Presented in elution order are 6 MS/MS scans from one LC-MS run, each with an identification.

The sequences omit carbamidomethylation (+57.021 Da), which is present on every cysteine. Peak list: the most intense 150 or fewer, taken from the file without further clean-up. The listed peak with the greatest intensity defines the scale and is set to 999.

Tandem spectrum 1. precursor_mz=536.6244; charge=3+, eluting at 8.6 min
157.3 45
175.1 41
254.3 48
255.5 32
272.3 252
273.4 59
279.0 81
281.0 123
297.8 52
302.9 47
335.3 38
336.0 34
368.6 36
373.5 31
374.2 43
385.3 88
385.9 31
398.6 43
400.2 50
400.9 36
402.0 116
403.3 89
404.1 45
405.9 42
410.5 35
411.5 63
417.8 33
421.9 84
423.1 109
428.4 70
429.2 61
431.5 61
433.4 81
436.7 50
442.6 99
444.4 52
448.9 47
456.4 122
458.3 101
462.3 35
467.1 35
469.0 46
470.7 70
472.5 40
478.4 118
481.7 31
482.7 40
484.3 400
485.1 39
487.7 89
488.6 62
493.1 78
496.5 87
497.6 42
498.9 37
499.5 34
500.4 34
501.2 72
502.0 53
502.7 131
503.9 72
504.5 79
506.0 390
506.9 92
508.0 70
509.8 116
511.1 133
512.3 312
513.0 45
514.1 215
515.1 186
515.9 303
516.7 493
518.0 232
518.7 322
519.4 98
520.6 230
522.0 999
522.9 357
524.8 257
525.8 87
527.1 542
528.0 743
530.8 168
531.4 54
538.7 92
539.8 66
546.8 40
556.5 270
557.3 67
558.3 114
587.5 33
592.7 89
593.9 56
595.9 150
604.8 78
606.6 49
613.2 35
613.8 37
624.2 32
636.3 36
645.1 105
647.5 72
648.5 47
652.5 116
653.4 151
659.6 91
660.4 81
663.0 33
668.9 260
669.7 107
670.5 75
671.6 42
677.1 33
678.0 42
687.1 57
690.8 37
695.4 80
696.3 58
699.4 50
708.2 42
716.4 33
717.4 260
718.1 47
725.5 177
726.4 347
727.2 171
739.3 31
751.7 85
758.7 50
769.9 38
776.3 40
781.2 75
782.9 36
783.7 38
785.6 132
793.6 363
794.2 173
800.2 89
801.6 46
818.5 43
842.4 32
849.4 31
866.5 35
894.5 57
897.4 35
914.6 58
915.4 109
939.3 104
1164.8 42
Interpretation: DTAGNLPLRPEATPR [0.95]
Fragment matches: y(1) = 175.1 | y(2) = 272.3 | y(4) = 444.4 | y(9)^2 or b(10)^2 = 518.7 | parent-H2O^3 = 530.8 | y(6)-NH3 = 653.4 | b(13)^2 = 668.9 | y(6) = 670.5 | y(6) isotope = 671.6 | b(14)^2 = 717.4

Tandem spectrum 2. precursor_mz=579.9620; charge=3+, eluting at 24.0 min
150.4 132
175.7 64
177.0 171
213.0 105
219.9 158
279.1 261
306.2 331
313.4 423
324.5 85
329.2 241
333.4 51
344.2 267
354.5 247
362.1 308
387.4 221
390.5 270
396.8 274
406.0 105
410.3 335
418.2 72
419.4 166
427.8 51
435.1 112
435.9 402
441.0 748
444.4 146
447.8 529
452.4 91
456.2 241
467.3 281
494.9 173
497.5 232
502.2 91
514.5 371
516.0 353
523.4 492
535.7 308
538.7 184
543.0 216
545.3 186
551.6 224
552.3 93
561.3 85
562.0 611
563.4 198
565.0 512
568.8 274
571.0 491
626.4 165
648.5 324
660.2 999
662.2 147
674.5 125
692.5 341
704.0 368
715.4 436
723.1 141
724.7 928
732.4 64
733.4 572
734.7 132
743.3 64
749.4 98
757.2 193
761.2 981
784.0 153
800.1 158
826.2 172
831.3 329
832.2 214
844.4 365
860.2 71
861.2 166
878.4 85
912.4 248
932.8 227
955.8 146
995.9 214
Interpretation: KNELYLVEGDSAGGSAK [0.90]
Fragment matches: a(3) or y(4)-H2O = 344.2 | y(4) = 362.1 | y(5) = 419.4 | b(4)-H2O = 467.3 | b(5) = 648.5 | b(12)^2 = 660.2 | y(8) = 692.5 | y(9)-NH3 = 732.4 | b(6)-H2O = 743.3 | y(9) = 749.4 | b(15)^2 or b(6) = 761.2 | y(10) = 878.4

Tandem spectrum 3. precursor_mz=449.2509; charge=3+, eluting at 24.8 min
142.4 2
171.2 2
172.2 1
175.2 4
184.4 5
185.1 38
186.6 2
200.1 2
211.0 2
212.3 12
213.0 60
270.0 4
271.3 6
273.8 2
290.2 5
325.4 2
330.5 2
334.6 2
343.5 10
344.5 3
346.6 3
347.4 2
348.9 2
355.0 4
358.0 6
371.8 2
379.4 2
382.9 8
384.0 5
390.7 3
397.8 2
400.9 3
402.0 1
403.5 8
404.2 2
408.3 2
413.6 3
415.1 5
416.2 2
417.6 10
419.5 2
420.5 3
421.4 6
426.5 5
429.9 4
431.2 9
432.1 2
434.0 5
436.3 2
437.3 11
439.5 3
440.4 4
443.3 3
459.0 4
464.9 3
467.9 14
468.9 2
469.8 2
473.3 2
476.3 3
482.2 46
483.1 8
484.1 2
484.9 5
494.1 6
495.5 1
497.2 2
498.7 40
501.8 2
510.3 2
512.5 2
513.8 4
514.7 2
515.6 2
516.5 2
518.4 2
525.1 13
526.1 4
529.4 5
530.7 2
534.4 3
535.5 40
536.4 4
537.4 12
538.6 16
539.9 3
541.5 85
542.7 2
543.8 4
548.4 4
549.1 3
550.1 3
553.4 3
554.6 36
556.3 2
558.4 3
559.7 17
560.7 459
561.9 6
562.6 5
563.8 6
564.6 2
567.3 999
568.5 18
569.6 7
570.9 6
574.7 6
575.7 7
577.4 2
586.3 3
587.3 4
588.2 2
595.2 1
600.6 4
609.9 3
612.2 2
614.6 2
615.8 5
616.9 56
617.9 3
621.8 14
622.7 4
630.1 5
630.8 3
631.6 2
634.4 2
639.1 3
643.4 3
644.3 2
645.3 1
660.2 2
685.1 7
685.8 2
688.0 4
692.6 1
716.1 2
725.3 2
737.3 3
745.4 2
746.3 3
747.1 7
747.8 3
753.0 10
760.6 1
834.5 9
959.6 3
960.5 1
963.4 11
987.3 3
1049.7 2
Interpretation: LVGIESLSEKDR [0.90]
Fragment matches: a(2) = 185.1 | b(2) = 213.0 | y(8)^2 = 482.2 | y(10)^2 = 567.3 | y(11)^2 = 616.9

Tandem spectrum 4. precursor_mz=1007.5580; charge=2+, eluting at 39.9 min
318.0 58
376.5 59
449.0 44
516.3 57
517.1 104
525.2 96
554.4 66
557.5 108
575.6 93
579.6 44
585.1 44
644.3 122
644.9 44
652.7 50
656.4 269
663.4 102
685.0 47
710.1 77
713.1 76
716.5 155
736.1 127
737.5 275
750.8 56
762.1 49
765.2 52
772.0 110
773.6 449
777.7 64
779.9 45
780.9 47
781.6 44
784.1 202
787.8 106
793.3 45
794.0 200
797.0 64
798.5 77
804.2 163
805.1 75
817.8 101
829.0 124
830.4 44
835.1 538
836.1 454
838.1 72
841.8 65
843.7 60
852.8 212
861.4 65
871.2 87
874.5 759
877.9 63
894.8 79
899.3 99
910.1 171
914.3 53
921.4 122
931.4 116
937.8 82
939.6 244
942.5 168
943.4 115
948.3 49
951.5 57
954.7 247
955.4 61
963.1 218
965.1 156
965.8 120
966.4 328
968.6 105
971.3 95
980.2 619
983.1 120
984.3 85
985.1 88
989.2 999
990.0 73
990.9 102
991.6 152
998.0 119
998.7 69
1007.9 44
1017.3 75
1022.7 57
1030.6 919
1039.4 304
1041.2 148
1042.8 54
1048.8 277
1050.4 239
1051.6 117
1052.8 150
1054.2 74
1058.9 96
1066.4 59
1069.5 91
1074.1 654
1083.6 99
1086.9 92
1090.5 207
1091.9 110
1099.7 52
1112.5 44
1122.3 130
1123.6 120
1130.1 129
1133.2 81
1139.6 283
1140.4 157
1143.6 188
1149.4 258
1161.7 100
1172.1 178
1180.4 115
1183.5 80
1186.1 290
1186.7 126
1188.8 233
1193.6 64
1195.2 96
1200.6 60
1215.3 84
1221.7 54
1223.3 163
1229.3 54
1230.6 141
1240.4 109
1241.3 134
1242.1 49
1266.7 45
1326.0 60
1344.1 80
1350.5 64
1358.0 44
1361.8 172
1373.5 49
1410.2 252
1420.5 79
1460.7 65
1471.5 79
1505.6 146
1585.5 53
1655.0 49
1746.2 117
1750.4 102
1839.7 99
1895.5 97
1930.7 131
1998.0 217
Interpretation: IAAQAVVMSIGVTPETSLAR [0.90]
Fragment matches: b(6) = 554.4 | y(7) = 773.6 | y(8) = 874.5 | b(10)-H2O = 966.4 | parent-H2O^2 = 998.7 | y(10) = 1030.6 | b(12)-NH3 = 1123.6 | y(11) = 1143.6 | y(12) = 1230.6 | y(13) = 1361.8 | y(14) = 1460.7

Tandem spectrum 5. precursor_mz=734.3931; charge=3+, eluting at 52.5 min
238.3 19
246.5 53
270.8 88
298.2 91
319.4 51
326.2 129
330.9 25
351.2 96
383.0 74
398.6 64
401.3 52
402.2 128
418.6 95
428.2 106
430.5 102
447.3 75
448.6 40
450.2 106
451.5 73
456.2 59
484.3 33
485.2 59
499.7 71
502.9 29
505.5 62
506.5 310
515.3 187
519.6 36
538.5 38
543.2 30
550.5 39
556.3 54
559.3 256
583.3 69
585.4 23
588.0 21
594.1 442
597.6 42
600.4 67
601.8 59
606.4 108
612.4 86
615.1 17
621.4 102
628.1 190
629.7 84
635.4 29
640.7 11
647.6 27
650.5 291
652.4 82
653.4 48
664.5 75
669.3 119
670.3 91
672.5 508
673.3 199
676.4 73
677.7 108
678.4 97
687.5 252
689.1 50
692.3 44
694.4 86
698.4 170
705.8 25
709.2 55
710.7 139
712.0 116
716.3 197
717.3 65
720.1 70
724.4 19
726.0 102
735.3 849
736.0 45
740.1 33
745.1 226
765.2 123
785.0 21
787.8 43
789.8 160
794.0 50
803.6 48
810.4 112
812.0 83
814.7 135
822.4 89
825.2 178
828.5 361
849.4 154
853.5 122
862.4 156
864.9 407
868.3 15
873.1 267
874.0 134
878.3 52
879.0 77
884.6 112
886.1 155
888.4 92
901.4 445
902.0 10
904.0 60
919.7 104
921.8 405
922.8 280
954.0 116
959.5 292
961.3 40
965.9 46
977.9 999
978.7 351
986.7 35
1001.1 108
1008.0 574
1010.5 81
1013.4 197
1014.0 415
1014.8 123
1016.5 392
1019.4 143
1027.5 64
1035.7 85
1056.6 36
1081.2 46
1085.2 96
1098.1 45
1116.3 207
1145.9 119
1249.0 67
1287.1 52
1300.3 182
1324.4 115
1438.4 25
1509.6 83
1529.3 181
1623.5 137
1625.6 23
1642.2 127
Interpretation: SVFNPSIGSQVAINDIEALAR [0.99]
Fragment matches: y(10)^2 = 543.2 | y(5) = 559.3 | b(12)^2 = 594.1 | y(6) = 672.5 | y(6) isotope = 673.3 | b(15)^2 = 765.2 | b(16)^2 = 822.4 | y(8) = 901.4 | b(18)^2 = 921.8 | b(19)^2 = 978.7 | y(19)^2 = 1008.0 | b(20)^2 = 1014.0 | b(11) = 1116.3

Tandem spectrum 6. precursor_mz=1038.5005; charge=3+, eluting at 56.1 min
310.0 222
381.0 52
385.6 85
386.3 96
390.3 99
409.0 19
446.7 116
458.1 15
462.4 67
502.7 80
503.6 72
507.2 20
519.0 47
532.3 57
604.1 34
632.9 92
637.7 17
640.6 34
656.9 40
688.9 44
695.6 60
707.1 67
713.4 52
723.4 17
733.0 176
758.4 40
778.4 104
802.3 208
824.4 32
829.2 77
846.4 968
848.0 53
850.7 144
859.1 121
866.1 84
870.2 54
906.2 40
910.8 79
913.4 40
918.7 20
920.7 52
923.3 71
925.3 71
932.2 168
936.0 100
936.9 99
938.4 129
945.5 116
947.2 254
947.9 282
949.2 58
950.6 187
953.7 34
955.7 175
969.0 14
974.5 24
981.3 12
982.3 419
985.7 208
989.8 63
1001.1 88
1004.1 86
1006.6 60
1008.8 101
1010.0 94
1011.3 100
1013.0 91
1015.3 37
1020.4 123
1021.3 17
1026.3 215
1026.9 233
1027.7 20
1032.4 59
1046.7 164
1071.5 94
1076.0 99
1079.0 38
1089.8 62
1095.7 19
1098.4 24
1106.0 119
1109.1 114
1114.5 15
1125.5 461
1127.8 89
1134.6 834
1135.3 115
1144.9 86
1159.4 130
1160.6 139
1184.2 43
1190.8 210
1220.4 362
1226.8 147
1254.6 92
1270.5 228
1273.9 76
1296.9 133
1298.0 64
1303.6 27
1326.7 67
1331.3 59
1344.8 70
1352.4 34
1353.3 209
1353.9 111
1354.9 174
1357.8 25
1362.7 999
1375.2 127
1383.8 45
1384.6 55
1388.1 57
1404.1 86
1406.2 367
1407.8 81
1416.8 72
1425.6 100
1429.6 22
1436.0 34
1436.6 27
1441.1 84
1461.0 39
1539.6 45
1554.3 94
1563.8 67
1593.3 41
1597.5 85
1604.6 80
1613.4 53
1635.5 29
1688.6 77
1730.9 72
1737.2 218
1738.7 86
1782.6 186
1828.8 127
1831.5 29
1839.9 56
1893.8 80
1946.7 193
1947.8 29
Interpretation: CEPFERVQIDTPEEYMGSVIETISQR [0.99]
Fragment matches: y(5) = 604.1 | y(6) = 733.0 | y(7) = 846.4 | b(14)^2 = 866.1 | b(15)-H2O^2 = 938.4 | y(8) = 945.5 | b(15)^2 = 947.2 | b(16)^2 = 1013.0 | y(9)-NH3 = 1015.3 | y(10)-H2O = 1071.5 | b(18)-H2O^2 = 1076.0 | y(19)^2 = 1098.4 | b(19)-H2O^2 = 1125.5 | b(19)^2 = 1134.6 | b(9) = 1159.4 | b(20)^2 = 1190.8 | y(11) = 1220.4 | b(22)-H2O^2 = 1296.9 | b(23)^2 = 1362.7 | b(11) = 1375.2 | b(24)^2 = 1406.2 | y(15) = 1738.7 | b(15) = 1893.8

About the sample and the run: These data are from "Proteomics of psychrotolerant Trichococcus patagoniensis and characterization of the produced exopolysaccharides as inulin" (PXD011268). Taxon: Trichococcus patagoniensis. The proteins had been digested by trypsin. Which instrument and fragmentation? LTQ Orbitrap and CID. Expect fragment mass errors of up to 0.5 m/z.